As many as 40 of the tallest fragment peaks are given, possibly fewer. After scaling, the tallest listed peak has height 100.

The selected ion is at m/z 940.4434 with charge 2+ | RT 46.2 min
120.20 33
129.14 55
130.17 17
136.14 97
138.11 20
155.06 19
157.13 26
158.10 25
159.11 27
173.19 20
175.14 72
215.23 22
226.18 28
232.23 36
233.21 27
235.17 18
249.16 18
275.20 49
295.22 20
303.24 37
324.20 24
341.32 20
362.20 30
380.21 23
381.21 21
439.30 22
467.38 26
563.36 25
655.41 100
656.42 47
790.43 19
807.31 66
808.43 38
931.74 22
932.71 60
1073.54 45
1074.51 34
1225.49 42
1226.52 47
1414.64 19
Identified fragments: 175.14 -> y1, 655.41 -> y5, 1073.54 -> y9, 467.38 -> b3, 807.31 -> b6, 1225.49 -> b10, 157.13 -> y1-H2O, 362.20 -> y3-NH3, 303.24 -> b2-NH3, 790.43 -> b6-NH3, 129.14 -> a1, 439.30 -> a3, 931.74 -> precursor-H2O^2, 120.20 -> imm(F), 136.14 -> imm(Y), 656.42 -> y5 iso1, 808.43 -> b6 iso1, 1074.51 -> y9 iso1
Interpretation: RYFPQDMATDYIGFR
Probability correct: 90%
Next best: none
PTMs: none; Monoisotopic mass: 1878.8723 Da; Share of listed intensity explained: 58%; Cleavages seen: 4 of 14; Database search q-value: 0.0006; Precursor neutral mass: 1878.872 Da

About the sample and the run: Organism(s): Flavobacterium sp. 316. Experimental condition: strain: DSM2064 (UW101); treatment: phosphate deplete; dose: 50 µM KH2PO4; medium: Minimal A medium with glucose. The digest was prepared with trypsin. Run on Orbitrap Fusion ETD. Fragments were measured at unit resolution, so match them within 0.5 m/z.